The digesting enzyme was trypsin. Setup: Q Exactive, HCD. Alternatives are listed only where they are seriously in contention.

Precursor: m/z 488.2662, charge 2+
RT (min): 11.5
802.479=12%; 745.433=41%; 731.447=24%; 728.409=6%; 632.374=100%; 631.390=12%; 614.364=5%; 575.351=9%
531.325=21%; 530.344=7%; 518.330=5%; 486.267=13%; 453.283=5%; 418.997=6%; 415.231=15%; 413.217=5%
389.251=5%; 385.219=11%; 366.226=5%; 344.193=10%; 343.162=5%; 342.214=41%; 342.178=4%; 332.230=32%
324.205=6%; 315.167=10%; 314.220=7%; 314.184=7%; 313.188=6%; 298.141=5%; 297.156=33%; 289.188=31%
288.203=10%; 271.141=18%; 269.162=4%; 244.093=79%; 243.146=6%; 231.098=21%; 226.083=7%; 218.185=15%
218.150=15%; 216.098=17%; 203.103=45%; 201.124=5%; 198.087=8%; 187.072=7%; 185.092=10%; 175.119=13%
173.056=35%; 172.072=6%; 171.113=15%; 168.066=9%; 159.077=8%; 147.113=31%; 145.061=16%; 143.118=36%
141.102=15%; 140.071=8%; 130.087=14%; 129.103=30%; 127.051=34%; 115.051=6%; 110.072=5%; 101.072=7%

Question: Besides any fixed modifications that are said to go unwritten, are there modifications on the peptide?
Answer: Yes. What should be reported: a diglycine remnant of ubiquitin on K5.

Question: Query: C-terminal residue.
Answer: Arginine, R.

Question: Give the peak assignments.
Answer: 175.119 [y1 +R], 288.203 [y2 +L], 530.344 [y3 +K[GG]], 631.390 [y4 +T], 745.433 [y5 +N], 231.098 [b2 +TE], 614.364 [y4-NH3], 728.409 [y5-NH3], 203.103 [a2]

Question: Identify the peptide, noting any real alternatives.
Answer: TENTK[GG]LR (99%)

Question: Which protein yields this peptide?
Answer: Chondroitin sulfate proteoglycan 5 (CSPG5, O95196), residues 452 to 458.

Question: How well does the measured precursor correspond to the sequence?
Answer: Compared with the calculated m/z (488.2645), the error amounts to +3.4 ppm.

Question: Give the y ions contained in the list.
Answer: y1, y2, y3, y4 and y5.